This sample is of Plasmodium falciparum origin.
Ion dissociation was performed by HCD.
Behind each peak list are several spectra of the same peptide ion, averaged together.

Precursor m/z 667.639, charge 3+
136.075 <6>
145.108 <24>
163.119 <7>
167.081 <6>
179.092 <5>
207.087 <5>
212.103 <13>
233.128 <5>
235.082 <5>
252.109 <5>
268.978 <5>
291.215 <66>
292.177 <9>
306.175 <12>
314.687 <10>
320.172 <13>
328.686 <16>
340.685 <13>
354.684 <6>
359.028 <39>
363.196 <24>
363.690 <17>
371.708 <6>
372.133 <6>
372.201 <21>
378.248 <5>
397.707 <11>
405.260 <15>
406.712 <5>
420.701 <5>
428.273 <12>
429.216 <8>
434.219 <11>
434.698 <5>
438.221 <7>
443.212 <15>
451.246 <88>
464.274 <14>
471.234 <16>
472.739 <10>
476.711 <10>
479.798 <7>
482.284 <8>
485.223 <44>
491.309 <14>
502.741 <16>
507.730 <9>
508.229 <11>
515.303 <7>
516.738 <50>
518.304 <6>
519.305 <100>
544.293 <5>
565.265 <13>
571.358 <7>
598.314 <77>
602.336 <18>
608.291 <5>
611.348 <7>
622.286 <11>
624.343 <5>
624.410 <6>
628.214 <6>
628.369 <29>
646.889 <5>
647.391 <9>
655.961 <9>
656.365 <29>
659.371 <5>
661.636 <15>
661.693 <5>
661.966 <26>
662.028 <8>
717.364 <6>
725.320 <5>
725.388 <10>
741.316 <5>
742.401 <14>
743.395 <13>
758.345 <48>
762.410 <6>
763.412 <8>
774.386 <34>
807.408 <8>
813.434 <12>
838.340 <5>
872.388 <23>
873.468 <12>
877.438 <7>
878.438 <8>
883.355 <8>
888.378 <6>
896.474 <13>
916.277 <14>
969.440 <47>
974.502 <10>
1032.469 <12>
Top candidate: [+144.1021]-FINHSC[+57.0215]EPNC[+57.0215]FC[+57.0215]K[+144.1021]
Assignment confidence: near certain
Mods: an iTRAQ 4-plex tag on the N-terminus, carbamidomethylation on C6, carbamidomethylation on C10, carbamidomethylation on C12 and an iTRAQ 4-plex tag on K13
Molecular formula: C80[13C]6H129N23[15N]2O24S3
Calculated monoisotopic mass: 1999.8946 Da
Intensity explained: 63%
Bonds covered: 11 of 12
Protein: Putative histone-lysine N-methyltransferase 1 (SET1, C6KTD2)
Protein positions: 6687-6699
What each peak is: {"145.108": "intact tag", "212.103": "internal-PN", "252.109": "internal-NH", "291.215": "y1+", "292.177": "b1+", "320.172": "b4-NH3++", "328.686": "b4++", "363.196": "b5-H2O++", "363.690": "b5-NH3++", "372.133": "internal-PNC[+57.0215]", "372.201": "b5++", "405.260": "b2+", "434.219": "y2-NH3+", "443.212": "b6-H2O++", "451.246": "y2+", "476.711": "y6-NH3++", "485.223": "y6++", "491.309": "a3+", "507.730": "b7-H2O++", "508.229": "b7-NH3++", "516.738": "b7++", "519.305": "b3+", "565.265": "b8++", "598.314": "y3+", "622.286": "b9++", "628.369": "a4+", "656.365": "b4+", "661.636": "parent-H2O+++", "661.966": "parent-NH3+++", "725.388": "b5-H2O+", "741.316": "y4-NH3+", "743.395": "b5+", "758.345": "y4+", "872.388": "y5+", "969.440": "y6+", "1032.469": "b7+"}